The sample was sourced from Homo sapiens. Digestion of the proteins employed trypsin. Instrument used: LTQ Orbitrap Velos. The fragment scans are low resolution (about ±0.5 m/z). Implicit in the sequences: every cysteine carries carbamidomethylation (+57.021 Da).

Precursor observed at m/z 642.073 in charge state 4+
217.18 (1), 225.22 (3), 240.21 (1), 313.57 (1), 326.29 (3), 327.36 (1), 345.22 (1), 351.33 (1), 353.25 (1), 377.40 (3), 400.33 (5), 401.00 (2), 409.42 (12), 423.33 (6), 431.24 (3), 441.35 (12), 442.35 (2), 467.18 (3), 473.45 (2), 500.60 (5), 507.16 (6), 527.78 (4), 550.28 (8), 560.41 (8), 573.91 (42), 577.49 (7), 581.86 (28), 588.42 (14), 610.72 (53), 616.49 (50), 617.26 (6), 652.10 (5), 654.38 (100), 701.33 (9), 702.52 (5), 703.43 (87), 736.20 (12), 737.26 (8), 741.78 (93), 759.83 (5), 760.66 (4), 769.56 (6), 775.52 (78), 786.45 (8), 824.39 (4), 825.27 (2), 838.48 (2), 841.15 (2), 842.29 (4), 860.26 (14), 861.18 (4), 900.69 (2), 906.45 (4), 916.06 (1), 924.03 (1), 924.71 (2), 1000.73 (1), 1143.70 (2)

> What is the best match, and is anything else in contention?
ELTDFLQAETDKLEDEKSGLQR 0.99

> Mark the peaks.
225.22 b2-H2O | 326.29 b3-H2O | 409.42 y7^2 | 431.24 a4 | 441.35 b4-H2O | 442.35 b4-H2O 13C | 560.41 y5 | 573.91 y15^3 | 616.49 y16^3 | 652.10 y11^2 | 654.38 y17^3 | 701.33 b6-H2O | 702.52 b6-H2O 13C | 703.43 y18^3 | 741.78 y19^3 | 759.83 y13^2 | 775.52 y20^3 | 824.39 y14^2 | 860.26 y15^2

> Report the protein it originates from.
Fos-related antigen 1 (FOSL1, P15407), residues 128 to 149.